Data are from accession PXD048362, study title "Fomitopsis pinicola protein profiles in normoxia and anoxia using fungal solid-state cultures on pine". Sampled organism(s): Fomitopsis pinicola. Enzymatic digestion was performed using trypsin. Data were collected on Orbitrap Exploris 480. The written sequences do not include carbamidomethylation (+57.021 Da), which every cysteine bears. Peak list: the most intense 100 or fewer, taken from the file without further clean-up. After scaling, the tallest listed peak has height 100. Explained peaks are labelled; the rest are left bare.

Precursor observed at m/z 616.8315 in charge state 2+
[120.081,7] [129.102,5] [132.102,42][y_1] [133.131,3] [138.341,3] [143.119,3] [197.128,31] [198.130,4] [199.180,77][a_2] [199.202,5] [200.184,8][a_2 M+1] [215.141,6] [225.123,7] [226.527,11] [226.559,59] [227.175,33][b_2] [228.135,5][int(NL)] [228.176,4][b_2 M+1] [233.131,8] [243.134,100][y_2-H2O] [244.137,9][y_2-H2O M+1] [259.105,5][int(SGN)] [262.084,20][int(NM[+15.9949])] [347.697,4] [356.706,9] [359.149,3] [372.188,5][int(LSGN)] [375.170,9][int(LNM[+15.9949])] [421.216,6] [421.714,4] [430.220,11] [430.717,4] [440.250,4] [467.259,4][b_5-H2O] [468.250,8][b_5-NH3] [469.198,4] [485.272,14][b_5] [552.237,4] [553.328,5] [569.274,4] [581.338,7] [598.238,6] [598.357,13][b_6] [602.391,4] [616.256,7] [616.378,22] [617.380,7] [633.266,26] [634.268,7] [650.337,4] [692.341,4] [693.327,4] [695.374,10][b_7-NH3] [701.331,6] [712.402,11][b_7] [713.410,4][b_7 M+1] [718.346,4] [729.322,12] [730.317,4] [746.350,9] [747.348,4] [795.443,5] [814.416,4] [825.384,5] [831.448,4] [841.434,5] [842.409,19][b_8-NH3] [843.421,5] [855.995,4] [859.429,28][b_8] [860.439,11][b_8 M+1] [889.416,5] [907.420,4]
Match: LLSGNLNM[+15.9949]IEL
Chance of being right: 99%
Molecular formula: C53H93N13O18S | Calculated mass: 1231.6482 Da | Cleavages seen: 6 of 10